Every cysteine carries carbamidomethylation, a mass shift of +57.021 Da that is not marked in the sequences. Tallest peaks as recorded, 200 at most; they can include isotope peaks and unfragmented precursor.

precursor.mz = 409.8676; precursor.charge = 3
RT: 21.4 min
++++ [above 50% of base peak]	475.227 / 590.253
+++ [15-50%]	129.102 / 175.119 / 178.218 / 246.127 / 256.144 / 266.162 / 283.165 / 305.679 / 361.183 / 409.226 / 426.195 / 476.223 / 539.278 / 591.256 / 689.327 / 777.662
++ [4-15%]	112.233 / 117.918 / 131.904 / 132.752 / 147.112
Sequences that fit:
1) KHCIVDNGER (secure)
Mods: only the fixed ones
Precursor mass error: -1.3 ppm
Share of listed intensity explained: 56%
Bond coverage: 7 of 9
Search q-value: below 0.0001
Measured neutral mass: 1226.581 Da
Residues whose order the peaks leave open: K1-H2, G8-E9
Peaks accounted for: y1 at 175.119 | y3 at 361.183 | y4 at 475.227 | y5 at 590.253 | y6 at 689.327 | b2 at 266.162 | b3 at 426.195 | b4 at 539.278 | y5+i at 591.256

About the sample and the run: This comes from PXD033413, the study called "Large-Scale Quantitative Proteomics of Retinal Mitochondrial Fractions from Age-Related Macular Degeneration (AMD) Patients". Material from Homo sapiens was analysed. The sample: material: retinal pigment epithelium, organelle-enriched fraction; clinical group: early AMD (Minnesota Grading System stage 2). The peptides result from digestion with trypsin. Data acquired on Orbitrap Fusion Lumos.